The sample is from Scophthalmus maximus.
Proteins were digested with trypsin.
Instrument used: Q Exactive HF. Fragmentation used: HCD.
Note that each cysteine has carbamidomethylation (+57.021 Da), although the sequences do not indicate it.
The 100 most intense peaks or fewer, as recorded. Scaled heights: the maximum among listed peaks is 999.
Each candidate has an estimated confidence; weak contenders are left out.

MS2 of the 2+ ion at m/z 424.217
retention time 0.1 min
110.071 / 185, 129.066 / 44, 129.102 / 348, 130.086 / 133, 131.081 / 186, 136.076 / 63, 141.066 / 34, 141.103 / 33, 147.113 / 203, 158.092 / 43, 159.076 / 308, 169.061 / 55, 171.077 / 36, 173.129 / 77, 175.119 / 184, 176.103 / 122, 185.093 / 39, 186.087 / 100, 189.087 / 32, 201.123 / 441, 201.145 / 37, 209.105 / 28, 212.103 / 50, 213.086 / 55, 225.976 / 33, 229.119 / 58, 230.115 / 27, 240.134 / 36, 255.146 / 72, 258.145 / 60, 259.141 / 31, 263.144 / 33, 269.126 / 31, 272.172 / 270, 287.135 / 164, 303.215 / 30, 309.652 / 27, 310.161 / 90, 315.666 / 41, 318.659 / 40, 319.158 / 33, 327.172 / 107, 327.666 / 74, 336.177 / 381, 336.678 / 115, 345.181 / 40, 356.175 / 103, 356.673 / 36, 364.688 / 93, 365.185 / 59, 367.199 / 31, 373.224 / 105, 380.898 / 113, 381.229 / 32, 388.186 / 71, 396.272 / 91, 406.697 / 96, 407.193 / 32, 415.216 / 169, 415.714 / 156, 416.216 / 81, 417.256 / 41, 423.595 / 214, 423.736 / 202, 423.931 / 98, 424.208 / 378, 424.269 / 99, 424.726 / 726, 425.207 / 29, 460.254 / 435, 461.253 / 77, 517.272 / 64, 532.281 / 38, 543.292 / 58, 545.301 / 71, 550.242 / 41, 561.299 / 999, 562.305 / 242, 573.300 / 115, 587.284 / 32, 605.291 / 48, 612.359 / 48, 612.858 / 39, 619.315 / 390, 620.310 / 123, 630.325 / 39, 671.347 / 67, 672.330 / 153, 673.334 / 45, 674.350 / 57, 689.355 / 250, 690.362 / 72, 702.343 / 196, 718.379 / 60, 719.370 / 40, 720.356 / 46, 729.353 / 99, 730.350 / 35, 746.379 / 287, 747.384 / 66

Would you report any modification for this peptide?
No reportable modification.

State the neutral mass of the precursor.
Take the m/z, subtract 1.00728, multiply what remains by 2, and you get 846.419 Da.

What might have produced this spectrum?
TGQTSTPR
Probability correct: 99%

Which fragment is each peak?
131.081	a2
141.066	b2-H2O
158.092	y1-NH3
159.076	b2
171.077	internal-TS-H2O
175.119	y1
186.087	internal-GQ
189.087	internal-TS
212.103	internal-QT-H2O
230.115	internal-QT
255.146	y2-NH3
259.141	a3
269.126	b3-H2O
272.172	y2
287.135	b3
336.177	y6-H2O²⁺
336.678	y6-H2O²⁺ iso1
345.181	y6²⁺
364.688	y7-H2O²⁺
388.186	b4
415.216	precursor-H2O²⁺
415.714	precursor-H2O²⁺ iso1
416.216	precursor-H2O²⁺ iso2
460.254	y4
461.253	y4 iso1
543.292	y5-H2O
561.299	y5
562.305	y5 iso1
671.347	y6-H2O
672.330	y6-NH3
673.334	y6-NH3 iso1
689.355	y6
690.362	y6 iso1
729.353	y7-NH3
730.350	y7-NH3 iso1
746.379	y7
747.384	y7 iso1